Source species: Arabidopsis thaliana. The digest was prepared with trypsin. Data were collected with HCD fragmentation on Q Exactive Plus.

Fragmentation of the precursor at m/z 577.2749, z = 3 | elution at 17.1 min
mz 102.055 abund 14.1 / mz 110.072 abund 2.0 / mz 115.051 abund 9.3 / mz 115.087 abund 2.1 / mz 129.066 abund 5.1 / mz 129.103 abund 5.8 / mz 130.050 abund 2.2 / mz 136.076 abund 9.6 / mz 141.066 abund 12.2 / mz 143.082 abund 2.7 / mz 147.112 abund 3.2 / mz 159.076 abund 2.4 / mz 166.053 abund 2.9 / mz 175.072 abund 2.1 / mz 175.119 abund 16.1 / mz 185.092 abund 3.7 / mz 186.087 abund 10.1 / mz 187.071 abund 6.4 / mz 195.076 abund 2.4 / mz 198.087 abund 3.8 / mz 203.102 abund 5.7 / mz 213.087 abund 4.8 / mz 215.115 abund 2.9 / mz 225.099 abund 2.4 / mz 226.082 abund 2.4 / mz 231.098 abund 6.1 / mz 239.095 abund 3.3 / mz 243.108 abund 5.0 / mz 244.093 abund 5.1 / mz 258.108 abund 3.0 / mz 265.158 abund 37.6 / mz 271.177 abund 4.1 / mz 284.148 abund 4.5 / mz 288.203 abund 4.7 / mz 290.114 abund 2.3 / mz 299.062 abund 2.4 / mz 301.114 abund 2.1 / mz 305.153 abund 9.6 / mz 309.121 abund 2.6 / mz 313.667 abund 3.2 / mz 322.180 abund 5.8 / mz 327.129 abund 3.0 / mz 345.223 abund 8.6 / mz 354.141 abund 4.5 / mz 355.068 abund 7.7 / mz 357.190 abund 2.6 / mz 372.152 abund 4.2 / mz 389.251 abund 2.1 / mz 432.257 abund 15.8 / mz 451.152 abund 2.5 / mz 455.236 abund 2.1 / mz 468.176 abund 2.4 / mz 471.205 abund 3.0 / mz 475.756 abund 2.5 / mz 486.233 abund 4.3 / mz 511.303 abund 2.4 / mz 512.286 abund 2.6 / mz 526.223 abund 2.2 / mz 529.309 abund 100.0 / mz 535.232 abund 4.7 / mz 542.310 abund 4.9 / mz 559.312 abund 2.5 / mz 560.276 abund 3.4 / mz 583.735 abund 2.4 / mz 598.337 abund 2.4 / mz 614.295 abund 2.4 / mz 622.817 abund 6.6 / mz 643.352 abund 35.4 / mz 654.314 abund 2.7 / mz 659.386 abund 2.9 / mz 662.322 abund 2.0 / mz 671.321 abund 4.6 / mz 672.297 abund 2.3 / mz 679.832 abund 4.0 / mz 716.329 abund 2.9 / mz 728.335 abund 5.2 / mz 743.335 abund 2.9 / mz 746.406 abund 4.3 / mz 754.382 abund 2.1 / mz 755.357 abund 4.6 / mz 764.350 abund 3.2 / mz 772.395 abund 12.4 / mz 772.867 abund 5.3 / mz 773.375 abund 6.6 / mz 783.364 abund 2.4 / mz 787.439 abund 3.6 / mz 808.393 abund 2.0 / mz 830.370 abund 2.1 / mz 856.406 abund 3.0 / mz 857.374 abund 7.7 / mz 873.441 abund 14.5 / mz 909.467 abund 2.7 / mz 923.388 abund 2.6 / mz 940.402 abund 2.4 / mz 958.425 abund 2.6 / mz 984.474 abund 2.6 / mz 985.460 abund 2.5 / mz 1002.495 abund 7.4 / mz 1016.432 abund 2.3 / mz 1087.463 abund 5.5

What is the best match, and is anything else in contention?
{"GGAGENK[+114.0429]ETENPSGIR": 0.99}

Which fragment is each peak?
imm(E) 102.055, b2 115.051, int GA 129.066, int GE-CO 159.076, y1 175.119, int PS 185.092, b3 186.087, int GE 187.071, int ET-CO 203.102, int ET-H2O 213.087, a4 215.115, b4-H2O 225.099, int EN-H2O 226.082, int ET 231.098, b4 243.108, int EN 244.093, int AGE 258.108, y5++ 265.158, y2-NH3 271.177, y2 288.203, int GEN 301.114, y6-NH3++ 313.667, y6++ 322.180, y3 345.223, b5-H2O 354.141, int NK[+114.0429] 357.190, b5 372.152, y4 432.257, b9-NH3++ 471.205, int ENK[+114.0429] 486.233, y5-H2O 511.303, y5-NH3 512.286, y5 529.309, b10-H2O++ 535.232, y10-NH3++ 614.295, y10++ 622.817, y6 643.352, y11-NH3++ 671.321, y11++ 679.832, b7 728.335, y7-H2O 754.382, y13-NH3++ 764.350, y7 772.395, y13++ 772.867, y13++ 13C 773.375, y14++ 808.393, b8 857.374, y8 873.441, b9-H2O 940.402, b9 958.425, y9-H2O 984.474, y9-NH3 985.460, y9 1002.495, b10 1087.463

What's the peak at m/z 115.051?
For m/z 115.051, the assignment is b2: the first 2 residues (GG), charge 1+.

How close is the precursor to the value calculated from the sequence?
The calculated value is m/z 577.2748, and the resulting error is +0.1 ppm.

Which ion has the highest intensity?
m/z: 529.309 | Ion: y5 | Description: the last 5 residues (PSGIR), charge 1+